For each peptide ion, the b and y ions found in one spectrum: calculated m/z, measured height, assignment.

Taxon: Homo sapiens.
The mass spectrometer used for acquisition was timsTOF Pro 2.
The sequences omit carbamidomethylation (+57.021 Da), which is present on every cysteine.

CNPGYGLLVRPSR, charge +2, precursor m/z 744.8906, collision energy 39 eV
359.204 66 y3+
429.155 100 b4+
515.305 89 y4+
592.218 35 b5+
974.476 55 b9+
1117.648 65 y10+
1214.700 56 y11+
1227.630 41 b11+

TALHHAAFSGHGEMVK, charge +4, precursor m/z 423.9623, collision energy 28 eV
377.222 46 y3+
379.187 94 y7++
468.738 72 b9++
496.237 48 y9++
506.264 48 y4+
531.755 70 y10++
560.294 57 b5+
563.286 92 y5+
567.274 76 y11++
635.803 100 y12++
658.810 76 b13++
700.345 35 y6+
702.368 61 b7+
724.330 94 b14++
757.366 44 y7+
844.398 33 y8+
991.467 42 y9+
993.490 10 b10+
1062.504 29 y10+
1133.541 30 y11+

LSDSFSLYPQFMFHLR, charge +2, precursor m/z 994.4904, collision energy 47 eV
288.203 53 y2+
316.150 70 b3+
425.262 57 y3+
550.251 63 b5+
572.330 40 y4+
637.283 32 b6+
750.367 79 b7+
850.439 70 y6+
978.498 24 y7+
1075.551 100 y8+
1238.614 47 y9+
1351.698 50 y10+
1438.730 7 y11+

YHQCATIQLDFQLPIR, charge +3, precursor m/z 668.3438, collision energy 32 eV
313.703 33 y5++
381.155 60 b6++
385.256 76 y3+
429.188 33 b3+
437.697 38 b7++
444.751 60 y7++
498.340 10 y4+
501.727 54 b8++
558.269 53 b9++
589.219 51 b4+
615.782 57 b10++
621.864 66 y10++
626.398 54 y5+
660.256 39 b5+
689.316 65 b11++
753.346 66 b12++
761.304 98 b6+
773.467 54 y6+
809.888 55 b13++
874.388 31 b7+
888.494 100 y7+
1001.578 54 y8+
1002.446 62 b8+
1115.530 23 b9+
1129.636 25 y9+
1230.557 26 b10+

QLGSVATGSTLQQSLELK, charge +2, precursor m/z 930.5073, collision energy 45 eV
386.203 73 b4+
389.239 100 y3+
485.272 58 b5+
589.356 65 y5+
801.410 39 b9+
845.473 54 y7+
1059.604 38 y9+
1146.636 36 y10+
1203.658 41 y11+
1271.659 50 b13+
1375.743 20 y13+

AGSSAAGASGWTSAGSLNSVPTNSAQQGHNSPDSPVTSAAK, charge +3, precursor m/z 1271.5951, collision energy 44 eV
445.204 83 b6+
477.267 38 y5+
573.263 79 b8+
660.295 100 b9+
684.331 37 y14++
1047.496 77 y21++
1197.568 44 y24++
1326.136 63 y27++

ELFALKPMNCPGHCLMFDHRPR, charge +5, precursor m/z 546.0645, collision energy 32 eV
243.134 30 b2+
272.172 52 y2+
283.169 63 y4++
390.202 21 b3+
428.273 21 y3+
536.279 35 y8++
565.332 49 y4+
616.295 45 y9++
680.359 5 y5+
684.824 60 y10++
713.335 42 y11++
761.861 100 y12++
827.427 26 y6+
841.877 22 y13++
898.898 47 y14++
958.468 22 y7+
964.418 75 y15++
1012.945 31 y16++
1071.552 17 y8+

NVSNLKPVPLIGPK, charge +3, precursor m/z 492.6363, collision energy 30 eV
214.119 37 b2+
244.166 41 y2+
301.151 21 b3+
301.187 61 y3+
312.708 57 y6++
414.271 11 y4+
474.816 26 y9++
527.355 24 y5+
528.278 27 b5+
588.379 28 y11++
624.408 100 y6+
631.895 35 y12++
656.373 5 b6+
681.429 45 y13++
723.476 27 y7+
820.529 99 y8+
852.494 10 b8+
948.624 44 y9+
1061.708 21 y10+

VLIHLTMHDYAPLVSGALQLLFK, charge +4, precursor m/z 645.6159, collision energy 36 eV
294.181 37 y2+
326.244 30 b3+
407.265 28 y3+
463.303 30 b4+
520.349 22 y4+
530.784 35 b9++
576.387 50 b5+
612.316 57 b10++
647.834 100 b11++
648.408 29 y5+
677.434 30 b6+
696.361 38 b12++
752.903 46 b13++
761.492 43 y6+
808.475 23 b7+
832.529 17 y7+
874.464 28 b16++
889.551 23 y8+
976.583 50 y9+
1030.553 42 b19++
1060.561 20 b9+
1075.651 30 y10+
1294.661 16 b11+

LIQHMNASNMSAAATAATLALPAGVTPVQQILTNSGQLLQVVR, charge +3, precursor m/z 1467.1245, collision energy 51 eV
373.256 41 y3+
614.398 100 y5+
685.321 34 b13++
737.376 42 b6+
808.413 26 b7+
892.925 47 b18++
912.562 17 y8+
984.985 42 b20++
999.595 10 y9+
1041.527 41 b21++
1090.054 20 b22++
1113.637 15 y10+
1159.663 33 y22++
1298.598 10 b12+
1440.672 5 b14+
1480.260 5 b30++
1551.388 5 y31++